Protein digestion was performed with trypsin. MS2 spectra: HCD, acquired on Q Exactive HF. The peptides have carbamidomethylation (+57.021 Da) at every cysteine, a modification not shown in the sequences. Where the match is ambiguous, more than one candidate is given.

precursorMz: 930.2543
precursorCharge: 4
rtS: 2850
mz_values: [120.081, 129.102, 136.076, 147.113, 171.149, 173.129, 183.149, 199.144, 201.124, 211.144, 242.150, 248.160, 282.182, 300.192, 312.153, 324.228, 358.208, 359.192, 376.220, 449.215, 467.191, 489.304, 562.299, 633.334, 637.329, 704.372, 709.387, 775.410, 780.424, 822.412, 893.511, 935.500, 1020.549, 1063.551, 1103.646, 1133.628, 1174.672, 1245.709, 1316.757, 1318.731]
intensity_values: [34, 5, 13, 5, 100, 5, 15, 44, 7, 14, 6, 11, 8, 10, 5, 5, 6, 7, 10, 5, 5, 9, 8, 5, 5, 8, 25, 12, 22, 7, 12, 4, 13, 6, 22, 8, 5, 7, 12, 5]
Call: VVTVDLHAGQIQGFFDIPVDHLAAAPLLAGYIQTK (90%)
Modifications: none | Monoisotopic mass: 3716.9930 Da | Mass error: -1.3 ppm | Precursor neutral mass: 3716.988 Da | Order taken from the database: V4-Q10, Q12-L22, P26-L27, G30-Y31
Identified fragments: immonium F = 120.081, y1-H2O = 129.102, immonium Y = 136.076, y1 = 147.113, a2 = 171.149, internal VT-CO = 173.129, internal IP-CO = 183.149, b2 = 199.144, internal VT = 201.124, internal IP = 211.144, internal QI = 242.150, y2 = 248.160, b3-H2O = 282.182, b3 = 300.192, internal PVD = 312.153, internal PLL = 324.228, y3-H2O = 358.208, y3-NH3 = 359.192, y3 = 376.220, internal PVDH = 449.215, internal GFFD = 467.191, y4 = 489.304, internal PVDHL = 562.299, internal PVDHLA = 633.334, y6 = 709.387, y7 = 780.424, y8 = 893.511, b10 = 1020.549, y10 = 1103.646, b11 = 1133.628, y11 = 1174.672, y12 = 1245.709, y13 = 1316.757